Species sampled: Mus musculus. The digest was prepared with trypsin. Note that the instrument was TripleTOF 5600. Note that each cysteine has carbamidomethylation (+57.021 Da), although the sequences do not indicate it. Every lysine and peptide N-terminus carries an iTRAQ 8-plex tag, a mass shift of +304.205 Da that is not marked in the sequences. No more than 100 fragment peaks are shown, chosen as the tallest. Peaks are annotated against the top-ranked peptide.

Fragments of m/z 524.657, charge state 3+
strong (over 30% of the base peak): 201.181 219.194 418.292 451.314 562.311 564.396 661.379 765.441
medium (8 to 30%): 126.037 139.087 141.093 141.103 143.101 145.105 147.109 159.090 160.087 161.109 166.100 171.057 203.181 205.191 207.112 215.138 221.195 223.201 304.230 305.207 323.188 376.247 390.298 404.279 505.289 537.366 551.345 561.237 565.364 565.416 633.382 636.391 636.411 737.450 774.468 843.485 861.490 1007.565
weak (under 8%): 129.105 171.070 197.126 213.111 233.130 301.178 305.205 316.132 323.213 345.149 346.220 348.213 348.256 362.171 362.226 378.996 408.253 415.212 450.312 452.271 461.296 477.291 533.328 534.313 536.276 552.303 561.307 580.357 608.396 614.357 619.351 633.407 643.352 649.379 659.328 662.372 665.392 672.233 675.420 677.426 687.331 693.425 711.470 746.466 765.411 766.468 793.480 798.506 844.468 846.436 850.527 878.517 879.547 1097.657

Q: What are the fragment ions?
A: 451.314 -> y1 | 564.396 -> y2 | 711.470 -> y3 | 798.506 -> y4 | 376.247 -> b1 | 505.289 -> b2 | 562.311 -> b3 | 661.379 -> b4 | 774.468 -> b5 | 861.490 -> b6 | 843.485 -> b6-H2O | 348.256 -> a1 | 477.291 -> a2 | 534.313 -> a3 | 633.382 -> a4 | 746.466 -> a5

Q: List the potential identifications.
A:
1. AEGVLSFLK: 99%

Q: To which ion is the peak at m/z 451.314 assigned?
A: m/z 451.314 = y1; the last residue (K), charge 1+.

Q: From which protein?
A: Glutamate rich 1 (Erich1, E9PY43), residues 227 to 235.

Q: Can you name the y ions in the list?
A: y1, y2, y3 and y4.

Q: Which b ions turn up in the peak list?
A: b1, b2, b3, b4, b5 and b6.